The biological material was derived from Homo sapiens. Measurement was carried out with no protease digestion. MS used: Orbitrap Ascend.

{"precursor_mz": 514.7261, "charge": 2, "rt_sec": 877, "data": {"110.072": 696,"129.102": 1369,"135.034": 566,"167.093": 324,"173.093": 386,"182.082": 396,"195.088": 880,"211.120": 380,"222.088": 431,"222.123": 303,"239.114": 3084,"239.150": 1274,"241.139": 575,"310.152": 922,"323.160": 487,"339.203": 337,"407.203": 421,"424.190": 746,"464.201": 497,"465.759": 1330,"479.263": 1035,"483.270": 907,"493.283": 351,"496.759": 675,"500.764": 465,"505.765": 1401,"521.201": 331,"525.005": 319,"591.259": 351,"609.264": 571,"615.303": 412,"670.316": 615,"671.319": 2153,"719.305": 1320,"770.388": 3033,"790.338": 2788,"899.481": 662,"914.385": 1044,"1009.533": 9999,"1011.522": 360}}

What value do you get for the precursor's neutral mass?
Using (m/z − 1.00728) × 2, the mass is 1027.438 Da.

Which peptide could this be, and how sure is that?
THAPTHSDY
Certainty: 0.99
Other possibilities: none close

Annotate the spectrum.
| m/z | ion |
|---|---|
| 239.114 | b2 |
| 790.338 | y7 |
| 719.305 | y6 |
| 310.152 | b3 |
| 424.190 | b8++ |
| 110.072 | imm H |
| 464.201 | y8++ |
| 323.160 | b6++ |
| 407.203 | b4 |
| 182.082 | y1 |
| 211.120 | a2 |
| 521.201 | y4 |

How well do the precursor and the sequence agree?
By calculation the m/z is 514.7252, which means an error of +1.7 ppm.

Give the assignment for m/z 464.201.
The signal at m/z 464.201 corresponds to y8++, namely the last 8 residues (HAPTHSDY), charge 2+.

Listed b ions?
b2, b3, b4, b6 and b8.

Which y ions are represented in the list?
y1, y4, y6, y7 and y8.